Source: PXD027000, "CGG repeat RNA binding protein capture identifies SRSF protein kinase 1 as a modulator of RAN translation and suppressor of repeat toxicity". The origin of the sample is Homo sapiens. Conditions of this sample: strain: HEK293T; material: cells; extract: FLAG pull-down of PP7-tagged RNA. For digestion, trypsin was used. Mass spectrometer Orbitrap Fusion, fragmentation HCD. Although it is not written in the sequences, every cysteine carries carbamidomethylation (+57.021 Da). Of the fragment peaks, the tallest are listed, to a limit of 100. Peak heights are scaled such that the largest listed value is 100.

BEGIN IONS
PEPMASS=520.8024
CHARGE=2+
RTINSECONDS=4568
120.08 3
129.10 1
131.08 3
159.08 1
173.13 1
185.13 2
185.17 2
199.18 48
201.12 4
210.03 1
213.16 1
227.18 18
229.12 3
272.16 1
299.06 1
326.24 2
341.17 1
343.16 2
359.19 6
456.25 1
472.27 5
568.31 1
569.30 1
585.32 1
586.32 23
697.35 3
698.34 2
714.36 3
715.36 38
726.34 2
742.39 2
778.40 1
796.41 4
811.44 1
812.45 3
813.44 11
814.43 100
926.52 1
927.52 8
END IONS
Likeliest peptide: LIVENLSSR(+10)
Assignment confidence: 99%
Next best: none found
Formula: C38[13C]6H79N9[15N]4O15
Intensity explained: 88%
Bonds covered: 8 of 8
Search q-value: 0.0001
Residues whose order the peaks leave open: none
Interpreted peaks: [(185.13, "y1"), (272.16, "y2"), (359.19, "y3"), (472.27, "y4"), (586.32, "y5"), (715.36, "y6"), (814.43, "y7"), (927.52, "y8"), (227.18, "b2"), (326.24, "b3"), (568.31, "y5-H2O"), (697.35, "y6-H2O"), (698.34, "y6-NH3"), (796.41, "y7-H2O"), (199.18, "a2"), (173.13, "LS-CO internal"), (185.17, "IV-CO internal"), (201.12, "LS internal"), (213.16, "IV internal"), (229.12, "VE internal"), (343.16, "VEN internal"), (456.25, "IVEN internal")]